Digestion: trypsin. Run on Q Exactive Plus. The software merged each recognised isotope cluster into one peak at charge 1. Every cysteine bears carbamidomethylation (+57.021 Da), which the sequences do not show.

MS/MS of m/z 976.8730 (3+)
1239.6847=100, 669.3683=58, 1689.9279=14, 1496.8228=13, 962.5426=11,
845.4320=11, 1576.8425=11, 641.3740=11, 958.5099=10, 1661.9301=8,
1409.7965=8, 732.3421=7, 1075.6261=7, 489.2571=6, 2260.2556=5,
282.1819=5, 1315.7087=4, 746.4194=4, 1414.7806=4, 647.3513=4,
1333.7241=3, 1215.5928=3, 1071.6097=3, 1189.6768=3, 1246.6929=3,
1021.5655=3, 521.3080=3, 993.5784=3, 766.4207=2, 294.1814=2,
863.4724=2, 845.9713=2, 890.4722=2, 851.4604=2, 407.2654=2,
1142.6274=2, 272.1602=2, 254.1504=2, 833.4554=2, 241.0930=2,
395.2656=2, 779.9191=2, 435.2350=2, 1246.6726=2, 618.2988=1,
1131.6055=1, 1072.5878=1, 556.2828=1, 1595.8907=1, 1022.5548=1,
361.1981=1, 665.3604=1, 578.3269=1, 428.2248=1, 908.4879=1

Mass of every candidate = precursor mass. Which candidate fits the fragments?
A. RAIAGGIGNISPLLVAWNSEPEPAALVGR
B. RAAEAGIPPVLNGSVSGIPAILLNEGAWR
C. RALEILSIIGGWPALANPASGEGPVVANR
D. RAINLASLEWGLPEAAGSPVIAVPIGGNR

B, sequence RAAEAGIPPVLNGSVSGIPAILLNEGAWR. Matched ions (b and y): 0 for A, 25 for B, 0 for C and 0 for D.

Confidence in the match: almost certain
Interpreted peaks:
y11	1239.6847
b7	669.3683
b18	1689.9279
y14	1496.8228
b10	962.5426
y7	845.4320
b17	1576.8425
a7	641.3740
y8	958.5099
a18	1661.9301
y13	1409.7965
y6	732.3421
b11	1075.6261
y4	489.2571
y22	2260.2556
int. IPA	282.1819
y26 2+	1315.7087
b15-H2O	1414.7806
b14	1333.7241
b12	1189.6768
b13	1246.6929
int. PPVLN	521.3080
b8	766.4207
int. PPV	294.1814
b9	863.4724
int. IPPV	407.2654
y10	1142.6274
y16-NH3 2+	833.4554
int. IPAI	395.2656
b17-H2O 2+	779.9191
y5	618.2988
b6	556.2828
y15	1595.8907
y2	361.1981
int. PPVLNG	578.3269
b4	428.2248